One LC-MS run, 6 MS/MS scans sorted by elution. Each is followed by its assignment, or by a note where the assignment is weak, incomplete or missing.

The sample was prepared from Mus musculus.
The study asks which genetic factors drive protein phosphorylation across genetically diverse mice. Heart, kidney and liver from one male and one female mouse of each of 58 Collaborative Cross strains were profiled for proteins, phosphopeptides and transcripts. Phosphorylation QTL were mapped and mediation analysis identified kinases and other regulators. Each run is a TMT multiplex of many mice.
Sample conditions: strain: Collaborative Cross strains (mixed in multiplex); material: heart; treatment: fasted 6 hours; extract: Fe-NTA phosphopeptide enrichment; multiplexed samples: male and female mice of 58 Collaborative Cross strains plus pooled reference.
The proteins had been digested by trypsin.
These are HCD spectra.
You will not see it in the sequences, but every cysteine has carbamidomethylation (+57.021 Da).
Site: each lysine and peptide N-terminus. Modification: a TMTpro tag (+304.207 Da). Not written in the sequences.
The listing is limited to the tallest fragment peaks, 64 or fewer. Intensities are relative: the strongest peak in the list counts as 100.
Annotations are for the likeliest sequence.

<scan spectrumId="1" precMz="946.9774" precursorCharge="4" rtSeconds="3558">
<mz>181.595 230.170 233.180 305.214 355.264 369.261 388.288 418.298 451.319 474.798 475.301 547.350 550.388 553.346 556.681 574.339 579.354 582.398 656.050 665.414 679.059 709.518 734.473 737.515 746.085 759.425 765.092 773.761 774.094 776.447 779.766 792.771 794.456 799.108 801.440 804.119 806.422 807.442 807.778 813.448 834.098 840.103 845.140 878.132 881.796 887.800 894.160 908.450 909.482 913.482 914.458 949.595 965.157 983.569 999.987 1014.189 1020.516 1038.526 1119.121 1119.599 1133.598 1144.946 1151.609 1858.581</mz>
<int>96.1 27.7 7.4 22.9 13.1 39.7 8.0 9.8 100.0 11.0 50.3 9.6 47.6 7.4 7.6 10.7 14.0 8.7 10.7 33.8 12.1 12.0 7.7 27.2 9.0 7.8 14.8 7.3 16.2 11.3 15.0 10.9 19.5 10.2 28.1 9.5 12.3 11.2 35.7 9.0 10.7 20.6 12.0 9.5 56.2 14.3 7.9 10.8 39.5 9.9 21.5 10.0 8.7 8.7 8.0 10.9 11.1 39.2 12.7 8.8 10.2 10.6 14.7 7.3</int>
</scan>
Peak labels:
451.319  y1 +K
550.388  y2 +V
665.414  y3 +D
794.456  y4 +E
909.482  y5 +D
1038.526  y6 +E
1151.609  y7 +I
737.515  b1 +K
369.261  b1^2+
949.595  b3 +PD
475.301  b3^2+
553.346  b5^2+ +GV
776.447  y4-H2O
1020.516  y6-H2O
1133.598  y7-H2O
983.569  b10-H3PO4^2+
709.518  a1
305.214  intact tag
Match: KPDGVKES(+79.97)TES(+79.97)SNTTIEDEDVK
Chance of being right: 15%
Close rivals: KPDGVKES(+79.97)TESSNT(+79.97)TIEDEDVK 15%; KPDGVKES(+79.97)TESS(+79.97)NTTIEDEDVK 15%; KPDGVKES(+79.97)TESSNTT(+79.97)IEDEDVK 10%
The fragments leave the site open.

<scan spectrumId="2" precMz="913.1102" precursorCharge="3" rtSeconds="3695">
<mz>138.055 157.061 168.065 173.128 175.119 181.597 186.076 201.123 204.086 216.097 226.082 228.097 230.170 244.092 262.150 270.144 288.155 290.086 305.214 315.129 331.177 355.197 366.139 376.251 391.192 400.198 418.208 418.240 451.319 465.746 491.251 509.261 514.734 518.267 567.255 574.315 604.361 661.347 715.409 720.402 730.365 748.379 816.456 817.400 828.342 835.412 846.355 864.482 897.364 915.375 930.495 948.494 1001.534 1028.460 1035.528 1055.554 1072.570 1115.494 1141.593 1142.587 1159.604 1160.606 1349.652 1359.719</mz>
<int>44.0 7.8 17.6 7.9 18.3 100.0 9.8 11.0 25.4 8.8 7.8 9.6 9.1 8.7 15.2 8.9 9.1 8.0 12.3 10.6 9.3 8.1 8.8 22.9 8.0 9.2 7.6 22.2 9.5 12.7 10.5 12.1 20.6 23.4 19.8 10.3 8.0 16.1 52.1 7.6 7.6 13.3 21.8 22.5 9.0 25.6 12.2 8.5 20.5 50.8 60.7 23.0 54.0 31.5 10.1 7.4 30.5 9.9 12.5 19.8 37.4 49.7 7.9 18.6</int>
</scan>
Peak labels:
175.119  y1 +R
262.150  y2 +S
418.240  y4 +GV
715.409  y7 +PTV
816.456  y8 +T
930.495  y9 +N
1001.534  y10 +A
1072.570  y11 +A
1159.604  y12 +S
1359.719  y14 +SL
376.251  b1 +A
846.355  b5
1055.554  y11-NH3
1141.593  y12-H2O
1142.587  y12-NH3
574.315  b3-H3PO4
661.347  b4-H3PO4
748.379  b5-H3PO4
828.342  b5-H2O
835.412  b6-H3PO4
915.375  b6-H2O
948.494  b7-H3PO4
1028.460  b7-H2O
1035.528  b8-H3PO4
1115.494  b8-H2O
173.128  int. SI-CO
201.123  int. SI
216.097  int. NT
270.144  int. SSI-H2O
288.155  int. SSI
355.197  int. PTVG
305.214  intact tag
1160.606  y12 M+1
Match: AES(+79.97)SSSISSSASLSAANTPTVGVSR
Chance of being right: 90%
Close rivals: AESS(+79.97)SSISSSASLSAANTPTVGVSR 5%
The fragments leave the site open.

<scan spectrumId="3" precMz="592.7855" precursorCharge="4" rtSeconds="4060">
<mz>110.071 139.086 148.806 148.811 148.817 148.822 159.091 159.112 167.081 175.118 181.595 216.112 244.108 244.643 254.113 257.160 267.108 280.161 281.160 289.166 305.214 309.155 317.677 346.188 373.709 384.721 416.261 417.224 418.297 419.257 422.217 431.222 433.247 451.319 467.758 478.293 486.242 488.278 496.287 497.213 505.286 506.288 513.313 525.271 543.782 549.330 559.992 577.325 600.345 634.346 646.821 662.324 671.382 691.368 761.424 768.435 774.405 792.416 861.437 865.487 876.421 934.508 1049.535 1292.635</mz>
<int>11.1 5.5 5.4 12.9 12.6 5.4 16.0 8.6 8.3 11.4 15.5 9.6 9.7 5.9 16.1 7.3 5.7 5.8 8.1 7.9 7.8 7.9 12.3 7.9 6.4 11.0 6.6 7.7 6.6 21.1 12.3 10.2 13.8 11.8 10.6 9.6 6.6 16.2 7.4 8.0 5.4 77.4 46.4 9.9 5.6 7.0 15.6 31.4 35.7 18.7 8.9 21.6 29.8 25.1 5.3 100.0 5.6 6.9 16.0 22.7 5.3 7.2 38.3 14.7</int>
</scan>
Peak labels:
175.118  y1 +R
416.261  y3 +LQ
513.313  y4 +P
257.160  y4^2+
600.345  y5 +S
671.382  y6 +A
768.435  y7 +P
384.721  y7^2+
865.487  y8 +P
433.247  y8^2+
419.257  b1 +N
506.288  b2 +S
577.325  b3 +A
634.346  b4 +G
691.368  b5 +G
792.416  b6 +T
496.287  y4-NH3
934.508  y9-H3PO4
467.758  y9-H3PO4^2+
1049.535  y10-H3PO4
525.271  y10-H3PO4^2+
1292.635  y12-H3PO4
646.821  y12-H3PO4^2+
488.278  b2-H2O
774.405  b6-H2O
861.437  b7-H2O
478.293  a2
549.330  a3
216.112  int. GW-CO
244.108  int. GW
159.091  imm(W)
305.214  intact tag
Match: NSAGGTSVGWDS(+79.97)PPASPLQR
Chance of being right: 99%

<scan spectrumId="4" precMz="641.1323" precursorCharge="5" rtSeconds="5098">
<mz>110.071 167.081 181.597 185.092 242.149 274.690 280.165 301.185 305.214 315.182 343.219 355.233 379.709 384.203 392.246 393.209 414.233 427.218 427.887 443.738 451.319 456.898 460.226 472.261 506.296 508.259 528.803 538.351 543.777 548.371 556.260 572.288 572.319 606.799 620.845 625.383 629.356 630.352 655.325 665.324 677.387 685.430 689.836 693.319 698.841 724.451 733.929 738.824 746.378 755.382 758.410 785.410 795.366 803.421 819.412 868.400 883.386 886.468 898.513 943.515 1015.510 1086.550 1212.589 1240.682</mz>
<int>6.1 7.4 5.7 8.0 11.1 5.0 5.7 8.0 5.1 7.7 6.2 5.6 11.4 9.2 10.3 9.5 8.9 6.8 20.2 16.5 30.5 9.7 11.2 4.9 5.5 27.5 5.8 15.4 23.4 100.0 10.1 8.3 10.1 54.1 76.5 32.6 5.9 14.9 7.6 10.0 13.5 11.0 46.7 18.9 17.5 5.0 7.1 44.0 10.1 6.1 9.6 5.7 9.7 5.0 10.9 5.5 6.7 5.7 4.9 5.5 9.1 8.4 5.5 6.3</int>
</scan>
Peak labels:
451.319  y1 +K
548.371  y2 +P
274.690  y2^2+
685.430  y3 +H
343.219  y3^2+
943.515  y5 +EE
472.261  y5^2+
528.803  y6^2+ +I
572.319  y7^2+ +S
1240.682  y8 +P
620.845  y8^2+
414.233  y8^3+
677.387  y9^2+ +L
733.929  y10^2+ +L
630.352  b3 +TSH
758.410  b4 +Q
379.709  b4^2+
886.468  b5 +Q
443.738  b5^2+
1015.510  b6 +E
508.259  b6^2+
1086.550  b7 +A
543.777  b7^2+
572.288  b8^2+ +G
868.400  b13^2+
1212.589  b9-H3PO4
606.799  b9-H3PO4^2+
655.325  b10-H3PO4^2+
698.841  b11-H3PO4^2+
738.824  b11-H2O^2+
755.382  b12-H3PO4^2+
795.366  b12-H2O^2+
819.412  b13-H3PO4^2+
167.081  int. PS-H2O
185.092  int. PS
242.149  int. LQ
355.233  int. LQL
427.218  int. PSIE
556.260  int. PSIEE
693.319  int. PSIEEH
110.071  imm(H)
305.214  intact tag
Match: TSHQQEAGS(+79.97)PSLQLLPSIEEHPK
Chance of being right: 98%

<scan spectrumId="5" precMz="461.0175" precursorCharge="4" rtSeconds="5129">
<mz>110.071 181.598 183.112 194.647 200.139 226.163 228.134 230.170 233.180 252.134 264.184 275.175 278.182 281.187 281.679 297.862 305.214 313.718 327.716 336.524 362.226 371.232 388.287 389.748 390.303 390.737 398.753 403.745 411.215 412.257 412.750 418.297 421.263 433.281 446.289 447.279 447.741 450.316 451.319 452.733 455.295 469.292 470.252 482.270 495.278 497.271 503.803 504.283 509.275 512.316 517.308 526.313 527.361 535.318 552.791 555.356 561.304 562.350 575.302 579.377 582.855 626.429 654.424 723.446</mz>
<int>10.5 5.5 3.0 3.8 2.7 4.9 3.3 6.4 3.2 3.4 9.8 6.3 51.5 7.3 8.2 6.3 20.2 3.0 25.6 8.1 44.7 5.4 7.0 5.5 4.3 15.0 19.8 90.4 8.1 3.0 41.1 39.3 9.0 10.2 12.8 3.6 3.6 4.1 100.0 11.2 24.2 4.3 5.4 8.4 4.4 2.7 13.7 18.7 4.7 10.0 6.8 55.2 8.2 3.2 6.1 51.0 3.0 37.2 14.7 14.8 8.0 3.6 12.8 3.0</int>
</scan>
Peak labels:
451.319  y1 +K
226.163  y1^2+
579.377  y2 +Q
418.297  b1 +L
555.356  b2 +H
278.182  b2^2+
654.424  b3 +V
327.716  b3^2+
411.215  b4^2+ +S(+79.97)
575.302  b7^2+ +TIN
562.350  y2-NH3
281.679  y2-NH3^2+
723.446  b4-H3PO4
362.226  b4-H3PO4^2+
412.750  b5-H3PO4^2+
452.733  b5-H2O^2+
469.292  b6-H3PO4^2+
509.275  b6-H2O^2+
526.313  b7-H3PO4^2+
582.855  b8-H3PO4^2+
390.303  a1
527.361  a2
626.429  a3
200.139  int. IN-CO
228.134  int. IN
110.071  imm(H)
305.214  intact tag
Match: LHVS(+79.97)TINLQK
Chance of being right: 90%
Close rivals: LHVST(+79.97)INLQK 10%
The fragments leave the site open.

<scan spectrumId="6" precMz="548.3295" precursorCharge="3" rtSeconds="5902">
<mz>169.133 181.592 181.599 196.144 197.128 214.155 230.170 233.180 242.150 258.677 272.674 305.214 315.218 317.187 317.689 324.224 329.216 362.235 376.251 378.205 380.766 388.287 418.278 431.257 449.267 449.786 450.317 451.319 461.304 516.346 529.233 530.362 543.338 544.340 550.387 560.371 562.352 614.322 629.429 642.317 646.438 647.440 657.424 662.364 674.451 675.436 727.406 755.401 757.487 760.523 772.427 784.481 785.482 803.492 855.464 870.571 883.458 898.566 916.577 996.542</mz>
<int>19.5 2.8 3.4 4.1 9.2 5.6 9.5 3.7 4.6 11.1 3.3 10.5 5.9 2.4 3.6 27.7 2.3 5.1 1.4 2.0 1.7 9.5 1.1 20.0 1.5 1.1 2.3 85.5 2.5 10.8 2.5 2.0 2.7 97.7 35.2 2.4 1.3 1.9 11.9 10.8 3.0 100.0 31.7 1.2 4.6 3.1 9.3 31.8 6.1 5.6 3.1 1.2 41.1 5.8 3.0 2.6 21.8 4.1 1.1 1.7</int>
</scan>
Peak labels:
451.319  y1 +K
550.387  y2 +V
647.440  y3 +P
324.224  y3^2+
760.523  y4 +I
380.766  y4^2+
362.235  b1 +G
529.233  b2 +S(+79.97)
642.317  b3 +L
755.401  b4 +L
883.458  b5 +Q
996.542  b6 +I
629.429  y3-H2O
431.257  b2-H3PO4
544.340  b3-H3PO4
657.424  b4-H3PO4
785.482  b5-H3PO4
898.566  b6-H3PO4
614.322  a3
727.406  a4
855.464  a5
169.133  int. PV-CO
197.128  int. PV
214.155  int. LQ-CO
242.150  int. LQ
305.214  intact tag
Match: GS(+79.97)LLQIPVK
Chance of being right: 99%